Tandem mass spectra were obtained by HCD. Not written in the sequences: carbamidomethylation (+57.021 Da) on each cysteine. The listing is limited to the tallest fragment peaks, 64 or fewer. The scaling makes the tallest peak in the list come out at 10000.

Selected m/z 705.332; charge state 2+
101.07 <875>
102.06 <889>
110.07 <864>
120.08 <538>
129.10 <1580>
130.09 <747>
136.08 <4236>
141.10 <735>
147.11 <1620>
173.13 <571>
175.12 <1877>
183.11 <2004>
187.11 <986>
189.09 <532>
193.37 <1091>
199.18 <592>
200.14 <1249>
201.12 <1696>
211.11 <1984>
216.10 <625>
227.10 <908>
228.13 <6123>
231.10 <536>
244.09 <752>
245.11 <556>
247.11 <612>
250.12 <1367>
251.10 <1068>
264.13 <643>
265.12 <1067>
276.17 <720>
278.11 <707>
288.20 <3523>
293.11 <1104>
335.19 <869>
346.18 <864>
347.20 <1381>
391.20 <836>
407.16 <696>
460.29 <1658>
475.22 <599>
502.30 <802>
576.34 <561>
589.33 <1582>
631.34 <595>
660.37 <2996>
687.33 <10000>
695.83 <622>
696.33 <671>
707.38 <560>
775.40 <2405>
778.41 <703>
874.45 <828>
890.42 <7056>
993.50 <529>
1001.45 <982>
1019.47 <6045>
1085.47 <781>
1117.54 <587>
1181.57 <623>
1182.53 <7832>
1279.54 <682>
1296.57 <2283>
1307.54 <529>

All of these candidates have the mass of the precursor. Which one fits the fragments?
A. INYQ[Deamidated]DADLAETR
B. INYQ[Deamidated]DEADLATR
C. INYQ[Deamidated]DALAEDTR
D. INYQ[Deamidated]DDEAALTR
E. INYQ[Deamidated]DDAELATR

Answer: E
b and y ion matches: 10 for A, 11 for B, 9 for C, 11 for D and 13 for E.

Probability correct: 0.99
Peak assignments:
y1+	175.12
y2+	276.17
y3+	347.20
y4+	460.29
y5+	589.33
y6+	660.37
y7+	775.40
y8+	890.42
y9+	1019.47
y10+	1182.53
y11+	1296.57
b2+	228.13
b3+	391.20
y9-H2O+	1001.45
y11-NH3+	1279.54
b2-NH3+	211.11
a2+	200.14
precursor-H2O++	696.33
int NY-CO	250.12
int YQ[Deamidated]-CO	265.12
int NY	278.11
int YQ[Deamidated]	293.11
int NYQ[Deamidated]	407.16
E immonium	102.06
Y immonium	136.08